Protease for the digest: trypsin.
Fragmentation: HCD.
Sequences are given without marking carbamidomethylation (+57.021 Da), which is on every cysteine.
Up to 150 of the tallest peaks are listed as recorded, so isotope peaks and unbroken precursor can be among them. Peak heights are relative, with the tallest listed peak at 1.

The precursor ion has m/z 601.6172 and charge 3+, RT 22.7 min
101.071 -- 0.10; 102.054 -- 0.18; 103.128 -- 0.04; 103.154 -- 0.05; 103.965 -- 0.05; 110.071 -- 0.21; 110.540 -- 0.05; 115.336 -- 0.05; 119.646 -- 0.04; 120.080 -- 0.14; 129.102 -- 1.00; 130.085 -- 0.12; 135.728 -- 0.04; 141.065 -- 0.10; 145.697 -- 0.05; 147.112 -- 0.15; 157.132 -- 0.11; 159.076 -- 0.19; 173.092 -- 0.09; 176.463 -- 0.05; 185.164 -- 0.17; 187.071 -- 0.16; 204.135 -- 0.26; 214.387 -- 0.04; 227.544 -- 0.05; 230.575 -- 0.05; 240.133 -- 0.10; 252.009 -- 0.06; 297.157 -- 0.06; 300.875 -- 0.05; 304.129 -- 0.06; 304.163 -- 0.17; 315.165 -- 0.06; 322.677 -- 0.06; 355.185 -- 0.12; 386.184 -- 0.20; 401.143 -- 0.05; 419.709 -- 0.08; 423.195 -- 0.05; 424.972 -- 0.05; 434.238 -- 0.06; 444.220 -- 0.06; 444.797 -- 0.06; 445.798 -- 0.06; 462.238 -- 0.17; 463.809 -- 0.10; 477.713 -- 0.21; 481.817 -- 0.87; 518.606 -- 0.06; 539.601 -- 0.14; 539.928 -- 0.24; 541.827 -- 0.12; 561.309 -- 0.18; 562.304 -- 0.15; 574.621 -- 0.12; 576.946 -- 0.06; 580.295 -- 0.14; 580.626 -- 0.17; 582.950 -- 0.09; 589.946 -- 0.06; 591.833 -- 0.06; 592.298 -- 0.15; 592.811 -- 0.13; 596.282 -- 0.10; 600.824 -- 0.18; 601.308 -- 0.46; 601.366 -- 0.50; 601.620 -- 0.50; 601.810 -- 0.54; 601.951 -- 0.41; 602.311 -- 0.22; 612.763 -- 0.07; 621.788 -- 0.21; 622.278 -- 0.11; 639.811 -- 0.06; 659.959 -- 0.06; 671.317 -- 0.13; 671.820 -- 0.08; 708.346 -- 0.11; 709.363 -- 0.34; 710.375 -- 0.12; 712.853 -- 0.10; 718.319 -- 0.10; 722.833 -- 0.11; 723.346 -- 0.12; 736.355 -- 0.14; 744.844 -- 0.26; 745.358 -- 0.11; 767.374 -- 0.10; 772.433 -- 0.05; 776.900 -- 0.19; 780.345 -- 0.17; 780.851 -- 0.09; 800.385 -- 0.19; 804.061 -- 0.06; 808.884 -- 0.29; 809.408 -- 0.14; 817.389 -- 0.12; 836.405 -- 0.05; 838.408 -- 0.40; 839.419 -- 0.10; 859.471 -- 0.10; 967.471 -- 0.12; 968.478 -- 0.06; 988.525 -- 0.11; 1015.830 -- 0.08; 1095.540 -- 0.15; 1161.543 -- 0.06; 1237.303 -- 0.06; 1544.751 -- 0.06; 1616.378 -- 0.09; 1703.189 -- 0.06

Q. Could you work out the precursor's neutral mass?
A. Mass (neutral) 1801.830 Da, computed as (m/z − 1.00728) × 3.

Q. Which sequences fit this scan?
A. GEKFVM(+15.99)QEEFSRDGK
ID confidence: 0.99
Could also be: none found

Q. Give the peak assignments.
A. imm(Q) at 101.071, imm(E) at 102.054, imm(F) at 120.080, y1-H2O at 129.102, y1-NH3 at 130.085, y1 at 147.112, a2 at 159.076, b2 at 187.071, y2 at 204.135, b3-H2O at 297.157, b3 at 315.165, y6 2+ at 355.185, y7 2+ at 419.709, a4 at 434.238, b4-H2O at 444.220, b4 at 462.238, y13 3+ at 539.601, b5 at 561.309, y5 at 562.304, parent 3+ at 601.620, parent 3+ isotope at 601.951, b10-NH3 2+ at 612.763, y10 2+ at 621.788, y11 2+ at 671.317, y11 2+ isotope at 671.820, b6 at 708.346, y6 at 709.363, y12 2+ at 744.844, y13-NH3 2+ at 800.385, y13 2+ at 808.884, b7 at 836.405, y7 at 838.408